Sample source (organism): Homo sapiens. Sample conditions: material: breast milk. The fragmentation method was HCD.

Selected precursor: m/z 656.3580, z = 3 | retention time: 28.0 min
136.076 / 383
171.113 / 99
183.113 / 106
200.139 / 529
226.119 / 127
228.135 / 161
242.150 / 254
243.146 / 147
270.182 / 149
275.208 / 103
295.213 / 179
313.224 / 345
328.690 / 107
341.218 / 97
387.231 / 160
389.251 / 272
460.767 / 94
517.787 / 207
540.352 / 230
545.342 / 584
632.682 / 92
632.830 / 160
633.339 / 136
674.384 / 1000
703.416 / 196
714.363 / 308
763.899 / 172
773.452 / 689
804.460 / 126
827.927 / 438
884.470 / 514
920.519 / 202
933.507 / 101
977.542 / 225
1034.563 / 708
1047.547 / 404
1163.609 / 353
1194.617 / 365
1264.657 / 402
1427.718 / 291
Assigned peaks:
275.21,y2 +KK
389.25,y3 +N
545.34,y5 +GV
674.38,y6 +E
773.45,y7 +V
387.23,y7++
920.52,y8 +F
460.77,y8++
977.54,y9 +G
1034.56,y10 +G
517.79,y10++
1163.61,y11 +E
1264.66,y12 +T
632.83,y12++
1427.72,y13 +Y
714.36,y13++
763.90,y14++ +V
827.93,y16++ +GA
884.47,y17++ +L
632.68,y18+++ +K
200.14,b2 +AK
313.22,b3 +L
540.35,b6 +GAV
703.42,b7 +Y
804.46,b8 +T
933.51,b9 +E
1047.55,b11 +GG
1194.62,b12 +F
328.69,y6-H2O++
183.11,b2-NH3
295.21,b3-H2O
171.11,LG internal
228.14,GAV internal
242.15,LGA internal
243.15,NK internal
341.22,LGAV internal
136.08,imm. Y
First choice: AKLGAVYTEGGFVEGVNKK (very high)
Mods: none
Chemical formula: C89H143N23O27
Theoretical neutral mass: 1966.0524 Da
Intensity explained: 96%
Source protein: Bile salt-activated lipase (CEL, P19835)
Protein positions: 21-39
Taxon: Homo sapiens